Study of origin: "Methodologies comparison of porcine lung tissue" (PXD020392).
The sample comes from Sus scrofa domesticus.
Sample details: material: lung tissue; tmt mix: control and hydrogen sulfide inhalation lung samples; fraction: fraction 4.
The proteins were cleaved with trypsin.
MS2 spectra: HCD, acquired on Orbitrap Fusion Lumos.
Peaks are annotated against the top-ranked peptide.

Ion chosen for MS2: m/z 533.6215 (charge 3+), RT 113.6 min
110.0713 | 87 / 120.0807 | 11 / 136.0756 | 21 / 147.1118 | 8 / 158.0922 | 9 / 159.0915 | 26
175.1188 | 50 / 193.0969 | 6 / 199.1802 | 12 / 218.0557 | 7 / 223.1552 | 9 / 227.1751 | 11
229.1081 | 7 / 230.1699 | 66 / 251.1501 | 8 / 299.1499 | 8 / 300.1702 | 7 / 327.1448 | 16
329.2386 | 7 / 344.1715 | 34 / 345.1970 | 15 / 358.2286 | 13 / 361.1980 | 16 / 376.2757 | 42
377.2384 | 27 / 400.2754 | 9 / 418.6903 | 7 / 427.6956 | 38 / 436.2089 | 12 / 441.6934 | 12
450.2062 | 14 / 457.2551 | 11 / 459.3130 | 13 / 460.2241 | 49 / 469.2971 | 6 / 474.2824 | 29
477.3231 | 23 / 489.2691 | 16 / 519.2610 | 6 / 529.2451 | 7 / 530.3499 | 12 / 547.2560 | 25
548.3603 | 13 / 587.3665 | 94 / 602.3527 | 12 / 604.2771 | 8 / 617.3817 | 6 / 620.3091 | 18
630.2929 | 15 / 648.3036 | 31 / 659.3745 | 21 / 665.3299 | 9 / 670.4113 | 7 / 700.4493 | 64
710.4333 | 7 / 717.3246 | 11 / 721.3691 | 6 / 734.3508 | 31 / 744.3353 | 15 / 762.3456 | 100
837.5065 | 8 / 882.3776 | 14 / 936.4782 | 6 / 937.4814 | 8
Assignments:
y1+ 175.1188
y2+ 361.1980
y3+ 474.2824
y4+ 587.3665
y5+ 700.4493
y6+ 837.5065
b1+ 345.1970
b2+ 460.2241
b3+ 547.2560
b4+ 648.3036
b5+ 762.3456
b6++ 450.2062
y1-NH3+ 158.0922
y2-NH3+ 344.1715
y3-NH3+ 457.2551
b3-H2O+ 529.2451
b4-H2O+ 630.2929
b5-H2O+ 744.3353
b6-NH3+ 882.3776
b6-NH3++ 441.6934
a3+ 519.2610
a4+ 620.3091
a5+ 734.3508
internal LL-CO 199.1802
internal HL-CO 223.1552
internal LL 227.1751
internal HL 251.1501
internal LW 300.1702
H immonium 110.0713
W immonium 159.0915
whole tag 230.1699
What it could be:
1) [TMT6plex]-DDSTNHLLLWR (prob. 99%)
Modifications: a TMT 6/10/11-plex tag on the N-terminus | Calculated monoisotopic mass: 1597.8415 Da | Cleavages seen: 10 of 10 | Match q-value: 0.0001 | Neutral mass: 1597.843 Da | Order not fixed by the main ion series: none